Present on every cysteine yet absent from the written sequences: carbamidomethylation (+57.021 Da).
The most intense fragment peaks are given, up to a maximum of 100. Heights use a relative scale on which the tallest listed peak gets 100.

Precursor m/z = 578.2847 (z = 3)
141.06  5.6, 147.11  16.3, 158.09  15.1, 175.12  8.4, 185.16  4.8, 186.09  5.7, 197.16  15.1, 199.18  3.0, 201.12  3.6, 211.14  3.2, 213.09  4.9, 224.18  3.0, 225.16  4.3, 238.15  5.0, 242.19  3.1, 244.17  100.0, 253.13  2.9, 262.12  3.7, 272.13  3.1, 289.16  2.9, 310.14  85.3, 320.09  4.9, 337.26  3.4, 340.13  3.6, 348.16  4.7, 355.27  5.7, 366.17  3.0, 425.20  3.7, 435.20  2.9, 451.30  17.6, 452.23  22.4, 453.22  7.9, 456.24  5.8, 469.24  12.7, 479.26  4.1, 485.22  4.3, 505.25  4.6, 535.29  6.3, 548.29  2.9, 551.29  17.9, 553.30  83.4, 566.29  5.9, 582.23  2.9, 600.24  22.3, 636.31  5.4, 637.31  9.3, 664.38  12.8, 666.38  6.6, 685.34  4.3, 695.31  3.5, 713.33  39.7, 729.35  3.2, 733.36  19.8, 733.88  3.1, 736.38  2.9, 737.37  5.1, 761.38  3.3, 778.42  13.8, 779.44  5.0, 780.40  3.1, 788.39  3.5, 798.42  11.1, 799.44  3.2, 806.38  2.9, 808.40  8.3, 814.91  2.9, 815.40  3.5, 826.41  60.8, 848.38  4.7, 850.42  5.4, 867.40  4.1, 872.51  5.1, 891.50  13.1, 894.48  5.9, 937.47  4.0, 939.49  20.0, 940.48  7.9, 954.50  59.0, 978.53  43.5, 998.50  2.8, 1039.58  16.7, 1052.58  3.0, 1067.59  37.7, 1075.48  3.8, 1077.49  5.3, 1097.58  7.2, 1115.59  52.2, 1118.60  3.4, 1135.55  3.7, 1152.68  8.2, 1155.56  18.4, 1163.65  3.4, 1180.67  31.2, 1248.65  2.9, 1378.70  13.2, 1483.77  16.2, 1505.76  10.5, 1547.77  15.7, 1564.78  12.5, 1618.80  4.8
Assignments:
* 175.12 = y1
* 289.16 = y2
* 452.23 = y3
* 551.29 = y4
* 664.38 = y5
* 778.42 = y6
* 891.50 = y7
* 978.53 = y8
* 1115.59 = y9
* 1547.77 = y13
* 1618.80 = y14
* 186.09 = b2
* 272.13 = y2-17
* 435.20 = y3-17
* 1097.58 = y9-18
* 1483.77 = y13-64
* 340.13 = b4-18
* 600.24 = b6-18
* 158.09 = a2
* 320.09 = int GDM[Oxidation]
* 485.22 = int M[Oxidation]IHS
Possible identities:
1. NAGDM[Oxidation]IHSLNLVYNR | 99%
Mods: oxidation on M5 | Formula: C73H117N23O24S | Intensity explained: 24% | Backbone bonds with an ion: 11 of 14 | From protein: ATP synthase subunit gamma (g.2178, A0A1B6EJI0) | Position in protein: 238-252
Likely also present: KILPYSHDLIPPDPK (3+, m/z 578.33): y1 147.11, b2 242.19, y2 244.17, b3 355.27, y4 456.24, y5 553.30, y6 666.38, b8 954.50, b9 1067.59, b10 1180.67, y12 1378.70

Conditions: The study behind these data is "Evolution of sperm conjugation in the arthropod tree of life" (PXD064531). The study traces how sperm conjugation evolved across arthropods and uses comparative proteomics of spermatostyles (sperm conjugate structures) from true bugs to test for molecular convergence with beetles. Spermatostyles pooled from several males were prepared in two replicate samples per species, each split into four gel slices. Conditions of this sample: organism: Cuerna striata; material: spermatostyles (pooled from several males); extract: SDS-PAGE gel slice, in-gel tryptic digest; fraction: gel slice 3. The sample was digested using trypsin. Instrument = Orbitrap Fusion Lumos.